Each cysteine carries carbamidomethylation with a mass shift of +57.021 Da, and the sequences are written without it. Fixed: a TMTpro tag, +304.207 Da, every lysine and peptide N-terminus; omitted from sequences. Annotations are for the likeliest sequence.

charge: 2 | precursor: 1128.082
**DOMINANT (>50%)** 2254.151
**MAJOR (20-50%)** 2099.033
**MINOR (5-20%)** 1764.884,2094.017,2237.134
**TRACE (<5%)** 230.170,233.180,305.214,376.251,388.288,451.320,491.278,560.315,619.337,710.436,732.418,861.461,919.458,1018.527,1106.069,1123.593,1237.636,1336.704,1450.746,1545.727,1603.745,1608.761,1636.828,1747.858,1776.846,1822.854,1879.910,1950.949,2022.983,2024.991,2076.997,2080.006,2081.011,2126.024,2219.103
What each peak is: {"y1 +K": 451.320, "y4 +TSA": 710.436, "y5 +E[+21.9819]": 861.461, "y7 +YV": 1123.593, "y8 +N": 1237.636, "y9 +V": 1336.704, "y10 +N": 1450.746, "y11 +W": 1636.828, "y12 +Q": 1764.884, "y13 +D": 1879.910, "b1 +A": 376.251, "b2 +D": 491.278, "b3 +Q": 619.337, "b5 +WN": 919.458, "b6 +V": 1018.527, "b10": 1545.727, "y12-NH3": 1747.858, "intact tag": 305.214}
Likeliest peptide: ADQWNVNYVETSAK + a sodium ion in place of a proton (+21.982 Da) (site open)
Assignment confidence: probable
Observed mass: 2254.149 Da

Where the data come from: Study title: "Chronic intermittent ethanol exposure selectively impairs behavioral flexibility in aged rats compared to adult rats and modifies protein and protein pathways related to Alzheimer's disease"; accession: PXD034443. Species sampled: Rattus norvegicus. Sample conditions: material: hippocampus; time: young adult (8 weeks old at start); tmt mix: ethanol gavage and water gavage rats; fraction: 24. The protease here was trypsin. Source instrument: Q Exactive HF.